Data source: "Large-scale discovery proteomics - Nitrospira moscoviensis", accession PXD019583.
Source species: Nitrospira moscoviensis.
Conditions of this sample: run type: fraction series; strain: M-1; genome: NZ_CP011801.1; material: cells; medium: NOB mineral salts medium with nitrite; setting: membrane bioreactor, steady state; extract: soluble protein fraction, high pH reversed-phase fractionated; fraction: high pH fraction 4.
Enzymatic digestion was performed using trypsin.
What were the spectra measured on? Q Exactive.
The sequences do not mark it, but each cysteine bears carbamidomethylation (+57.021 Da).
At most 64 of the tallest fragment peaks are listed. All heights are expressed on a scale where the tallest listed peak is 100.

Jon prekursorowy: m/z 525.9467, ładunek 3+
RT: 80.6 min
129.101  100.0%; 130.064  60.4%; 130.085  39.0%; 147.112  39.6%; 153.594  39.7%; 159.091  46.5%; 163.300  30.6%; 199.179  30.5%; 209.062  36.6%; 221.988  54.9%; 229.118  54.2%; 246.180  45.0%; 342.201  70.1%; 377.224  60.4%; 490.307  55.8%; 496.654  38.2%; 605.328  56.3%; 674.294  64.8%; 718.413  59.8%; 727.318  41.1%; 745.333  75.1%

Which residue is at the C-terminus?
Residue: lysine (K).

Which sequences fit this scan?
KDLSDDALLDLMVK
Posterior probability: 0.99

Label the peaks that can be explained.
{"147.112": "y1+", "246.180": "y2+", "377.224": "y3+", "490.307": "y4+", "605.328": "y5+", "718.413": "y6+", "674.294": "b6+", "745.333": "b7+", "129.101": "y1-H2O+", "130.085": "y1-NH3+", "727.318": "b7-H2O+", "229.118": "int. DL", "342.201": "int. LLD"}

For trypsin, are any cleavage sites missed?
1 left uncut: after K1.

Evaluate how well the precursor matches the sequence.
With a calculated m/z of 525.9481, the error comes to -2.7 ppm.

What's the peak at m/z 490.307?
That peak, m/z 490.307, is y4+: the last 4 residues (LMVK), charge 1+.